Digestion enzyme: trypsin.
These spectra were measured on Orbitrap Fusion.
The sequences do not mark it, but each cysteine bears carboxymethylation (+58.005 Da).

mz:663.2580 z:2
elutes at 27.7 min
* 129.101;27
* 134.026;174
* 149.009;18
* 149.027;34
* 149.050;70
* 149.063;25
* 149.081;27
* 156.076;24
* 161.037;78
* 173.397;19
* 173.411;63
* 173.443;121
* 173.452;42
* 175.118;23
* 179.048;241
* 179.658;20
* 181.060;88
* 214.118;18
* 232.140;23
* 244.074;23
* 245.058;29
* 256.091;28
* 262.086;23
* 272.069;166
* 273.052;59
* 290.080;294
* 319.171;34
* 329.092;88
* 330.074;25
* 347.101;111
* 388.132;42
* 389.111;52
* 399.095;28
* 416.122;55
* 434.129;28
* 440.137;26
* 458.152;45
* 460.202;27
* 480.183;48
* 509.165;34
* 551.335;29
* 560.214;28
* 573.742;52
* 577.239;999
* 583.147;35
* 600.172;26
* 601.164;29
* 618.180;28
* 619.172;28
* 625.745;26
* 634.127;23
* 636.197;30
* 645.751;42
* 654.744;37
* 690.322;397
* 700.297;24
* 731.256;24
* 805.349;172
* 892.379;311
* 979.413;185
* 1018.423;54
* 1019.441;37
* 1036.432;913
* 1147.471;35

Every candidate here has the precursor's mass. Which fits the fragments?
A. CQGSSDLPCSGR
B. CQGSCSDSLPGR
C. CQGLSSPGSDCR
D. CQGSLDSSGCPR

A = CQGSSDLPCSGR.

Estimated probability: 99%
Annotation:
mz,ion
577.24,y5
1036.43,y10
690.32,y6
892.38,y8
290.08,b2
979.41,y9
134.03,a1
805.35,y7
272.07,b2-H2O
347.10,b3
329.09,b3-H2O
273.05,b2-NH3
416.12,b4-H2O
1018.42,y10-H2O
573.74,y11-H2O^2
480.18,y4
654.74,p-NH3^2
1147.47,y11-NH3
319.17,y3
636.20,b6
560.21,y5-NH3
434.13,b4
618.18,b6-H2O
330.07,b3-NH3
232.14,y2
262.09,a2
175.12,y1